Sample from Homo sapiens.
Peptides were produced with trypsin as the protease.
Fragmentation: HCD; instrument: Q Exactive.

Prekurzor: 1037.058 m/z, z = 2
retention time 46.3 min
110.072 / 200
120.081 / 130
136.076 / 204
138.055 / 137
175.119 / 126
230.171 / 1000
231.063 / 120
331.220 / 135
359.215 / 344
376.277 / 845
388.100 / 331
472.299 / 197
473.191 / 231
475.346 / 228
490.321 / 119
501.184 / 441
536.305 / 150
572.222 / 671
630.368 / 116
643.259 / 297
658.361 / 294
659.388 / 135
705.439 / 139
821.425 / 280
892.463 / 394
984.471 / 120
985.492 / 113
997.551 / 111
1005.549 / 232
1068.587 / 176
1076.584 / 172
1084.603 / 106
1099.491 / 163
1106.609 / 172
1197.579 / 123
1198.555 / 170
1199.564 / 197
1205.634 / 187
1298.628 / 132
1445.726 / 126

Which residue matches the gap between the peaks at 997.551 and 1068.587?
The spacing of 71.036 matches alanine (A), whose residue mass is 71.037.

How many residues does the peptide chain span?
Its length is 14 residues.

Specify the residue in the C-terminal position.
Residue: lysine (K).

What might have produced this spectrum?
{"(tmt)-ELGEYALAEYTEVK(tmt)": 0.90}

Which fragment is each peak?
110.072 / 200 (?)
120.081 / 130 (?)
136.076 / 204 (imm. Y)
138.055 / 137 (?)
175.119 / 126 (?)
230.171 / 1000 (whole tag)
231.063 / 120 (?)
331.220 / 135 (a(1))
359.215 / 344 (b(1))
376.277 / 845 (y(1))
388.100 / 331 (?)
472.299 / 197 (b(2))
473.191 / 231 (?)
475.346 / 228 (y(2))
490.321 / 119 (?)
501.184 / 441 (?)
536.305 / 150 (?)
572.222 / 671 (?)
630.368 / 116 (a(4))
643.259 / 297 (?)
658.361 / 294 (b(4))
659.388 / 135 (?)
705.439 / 139 (y(4))
821.425 / 280 (b(5))
892.463 / 394 (b(6))
984.471 / 120 (?)
985.492 / 113 (?)
997.551 / 111 (y(6))
1005.549 / 232 (b(7))
1068.587 / 176 (y(7))
1076.584 / 172 (b(8))
1084.603 / 106 (?)
1099.491 / 163 (?)
1106.609 / 172 (?)
1197.579 / 123 (?)
1198.555 / 170 (?)
1199.564 / 197 (?)
1205.634 / 187 (b(9))
1298.628 / 132 (?)
1445.726 / 126 (?)

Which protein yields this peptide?
Retinaldehyde dehydrogenase 3 (ALDH1A3, P47895), residues 488 to 501.

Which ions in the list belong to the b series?
b1, b2, b4, b5, b6, b7, b8 and b9.